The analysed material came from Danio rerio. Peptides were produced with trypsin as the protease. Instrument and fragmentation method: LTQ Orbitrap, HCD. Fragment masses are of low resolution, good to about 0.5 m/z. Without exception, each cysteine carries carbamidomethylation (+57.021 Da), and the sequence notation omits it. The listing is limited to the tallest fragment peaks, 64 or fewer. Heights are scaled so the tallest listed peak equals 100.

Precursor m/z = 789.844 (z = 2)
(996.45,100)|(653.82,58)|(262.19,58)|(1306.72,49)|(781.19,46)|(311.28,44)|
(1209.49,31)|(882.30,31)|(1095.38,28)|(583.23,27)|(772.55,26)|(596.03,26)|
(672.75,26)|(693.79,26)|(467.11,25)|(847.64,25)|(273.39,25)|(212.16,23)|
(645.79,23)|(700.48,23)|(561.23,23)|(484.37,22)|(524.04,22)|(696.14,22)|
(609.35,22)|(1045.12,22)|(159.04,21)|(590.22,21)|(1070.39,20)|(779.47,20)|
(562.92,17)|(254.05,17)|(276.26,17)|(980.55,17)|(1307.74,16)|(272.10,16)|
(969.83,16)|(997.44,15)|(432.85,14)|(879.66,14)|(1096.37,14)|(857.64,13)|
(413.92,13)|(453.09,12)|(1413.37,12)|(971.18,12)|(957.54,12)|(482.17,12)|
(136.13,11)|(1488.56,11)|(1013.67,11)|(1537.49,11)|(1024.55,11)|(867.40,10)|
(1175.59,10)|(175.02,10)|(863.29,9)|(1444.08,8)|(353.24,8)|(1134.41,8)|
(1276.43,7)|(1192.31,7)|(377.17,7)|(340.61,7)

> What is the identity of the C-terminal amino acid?
Residue: arginine (R).

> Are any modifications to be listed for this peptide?
No, there is none to report.

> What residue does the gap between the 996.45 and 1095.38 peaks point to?
A residue mass of 99.07, that of valine (V), matches the observed gap of 98.93.

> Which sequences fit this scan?
TGNPNVNTDGTMDSR
Confidence in the match: 99%
Other candidates: none

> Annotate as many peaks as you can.
159.04	b2
175.02	y1
262.19	y2
273.39	b3
353.24	b4-NH3
377.17	y3
467.11	b5-NH3
484.37	b5
583.23	b6
609.35	y5
653.82	y12++
882.30	y8
996.45	y9
997.44	y9 isotope
1095.38	y10
1096.37	y10 isotope
1192.31	y11-NH3
1209.49	y11
1306.72	y12
1307.74	y12 isotope

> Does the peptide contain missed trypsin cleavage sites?
None present.

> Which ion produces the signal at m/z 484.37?
For m/z 484.37, the assignment is b5: the first 5 residues (TGNPN), charge 1+.

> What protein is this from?
Acetylcholinesterase (ache, Q9DDE3), residues 534 to 548.